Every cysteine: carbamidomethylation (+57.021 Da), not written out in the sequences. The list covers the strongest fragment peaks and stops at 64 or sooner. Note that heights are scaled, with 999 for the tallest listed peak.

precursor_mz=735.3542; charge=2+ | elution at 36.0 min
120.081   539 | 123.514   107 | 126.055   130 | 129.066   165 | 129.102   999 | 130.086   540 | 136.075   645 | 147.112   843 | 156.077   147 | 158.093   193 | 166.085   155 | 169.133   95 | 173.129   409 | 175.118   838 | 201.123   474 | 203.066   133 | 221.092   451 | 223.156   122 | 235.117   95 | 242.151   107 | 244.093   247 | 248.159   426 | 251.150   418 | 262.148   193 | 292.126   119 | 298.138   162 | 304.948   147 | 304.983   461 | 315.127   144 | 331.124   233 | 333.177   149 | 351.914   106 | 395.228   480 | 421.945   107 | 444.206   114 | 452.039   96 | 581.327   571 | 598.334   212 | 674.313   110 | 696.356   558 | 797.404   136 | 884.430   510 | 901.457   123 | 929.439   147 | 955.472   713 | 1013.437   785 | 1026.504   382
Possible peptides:
1. LSDQAASTN(deam)SVFTK	99%
Elemental formula: C62H100N16O25
Monoisotopic mass: 1468.7046 Da
Share of listed intensity explained: 57%
Backbone bonds with an ion: 10 of 13
Measured neutral mass: 1468.694 Da
Residues whose order the peaks leave open: L1-S2, D3-Q4, S10-V11
Ion assignments:
Imm-F	120.081
y1-H2O	129.102
y1-NH3	130.086
y1	147.112
a2	173.129
b2	201.123
internal SD	203.066
internal DQ	244.093
y2	248.159
b3-H2O	298.138
internal DQA	315.127
internal SDQ	331.124
y3	395.228
b4	444.206
y5	581.327
y6	696.356
y7	797.404
y8	884.430
y9	955.472
y10	1026.504

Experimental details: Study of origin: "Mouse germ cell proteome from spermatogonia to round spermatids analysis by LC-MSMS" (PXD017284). The origin of the sample is Mus musculus. Sample conditions: material: male germ cells; fraction: fraction 1. Proteolysis was carried out with trypsin. Fragment spectra were generated by HCD and measured on Q Exactive HF.